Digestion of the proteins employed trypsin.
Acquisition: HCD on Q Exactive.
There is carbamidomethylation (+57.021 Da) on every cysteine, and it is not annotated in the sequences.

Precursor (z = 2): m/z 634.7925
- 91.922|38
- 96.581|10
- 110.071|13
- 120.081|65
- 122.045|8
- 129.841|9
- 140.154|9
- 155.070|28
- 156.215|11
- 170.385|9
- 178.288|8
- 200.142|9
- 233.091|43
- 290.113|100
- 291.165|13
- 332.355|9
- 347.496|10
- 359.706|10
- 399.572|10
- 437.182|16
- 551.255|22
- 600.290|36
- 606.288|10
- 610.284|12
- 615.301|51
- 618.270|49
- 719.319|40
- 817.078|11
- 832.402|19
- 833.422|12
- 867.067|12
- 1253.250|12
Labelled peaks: 120.08 is immonium F | 233.09 is b2 | 290.11 is b3 | 291.17 is y3 | 437.18 is b4 | 618.27 is y6 | 719.32 is y7 | 832.40 is y8
Proposed peptide: [+27.9949]-GFGFITPDDGSK (confidence 85%); something unlisted (confidence 15%)
Modified residues: formylation on the N-terminus | Chemical formula: C57H81N13O20 | Explained intensity: 48% | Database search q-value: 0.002 | Observed mass: 1267.570 Da | Stretches of unproven order: G1-F2, P7-D9, G10-K12